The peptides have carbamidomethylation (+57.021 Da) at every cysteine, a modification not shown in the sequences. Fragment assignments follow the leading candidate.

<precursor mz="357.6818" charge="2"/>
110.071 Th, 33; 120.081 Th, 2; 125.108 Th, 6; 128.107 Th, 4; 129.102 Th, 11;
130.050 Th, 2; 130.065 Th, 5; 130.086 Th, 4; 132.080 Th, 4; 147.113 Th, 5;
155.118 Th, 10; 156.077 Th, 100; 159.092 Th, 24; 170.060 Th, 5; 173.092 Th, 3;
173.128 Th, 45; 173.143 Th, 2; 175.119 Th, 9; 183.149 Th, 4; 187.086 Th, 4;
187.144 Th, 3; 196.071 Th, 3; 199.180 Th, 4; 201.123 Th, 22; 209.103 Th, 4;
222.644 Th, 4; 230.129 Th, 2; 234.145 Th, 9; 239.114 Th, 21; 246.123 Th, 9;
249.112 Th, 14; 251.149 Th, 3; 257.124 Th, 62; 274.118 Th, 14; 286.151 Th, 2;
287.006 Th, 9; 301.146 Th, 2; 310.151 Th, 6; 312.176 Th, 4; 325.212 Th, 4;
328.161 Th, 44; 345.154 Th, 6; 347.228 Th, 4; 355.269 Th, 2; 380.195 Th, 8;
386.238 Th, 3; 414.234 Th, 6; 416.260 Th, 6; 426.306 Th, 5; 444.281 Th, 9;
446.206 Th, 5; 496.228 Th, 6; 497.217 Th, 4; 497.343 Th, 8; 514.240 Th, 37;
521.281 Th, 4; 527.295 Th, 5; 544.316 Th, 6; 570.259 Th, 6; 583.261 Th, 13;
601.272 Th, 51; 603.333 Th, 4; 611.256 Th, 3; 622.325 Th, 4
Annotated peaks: immonium H = 110.071 | y1 = 156.077 | immonium W = 159.092 | internal AT = 173.092 | a2 = 173.128 | b2 = 201.123 | y2-H2O = 239.114 | internal SW-CO = 246.123 | y2 = 257.124 | internal SW = 274.118 | y3-H2O = 310.151 | y3 = 328.161 | internal SWA = 345.154 | internal SWAT = 446.206 | y4-H2O = 496.228 | y4 = 514.240 | y5-H2O = 583.261 | y5 = 601.272
Sequences that fit:
  LSWATH - near certain, 99%
Mods: none | Precursor mass error: -0.9 ppm | Organism: Homo sapiens | Observed mass: 713.349 Da | Order not shown by the fragments: none

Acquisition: Sample source (organism): Homo sapiens. Precursor fragmentation: HCD.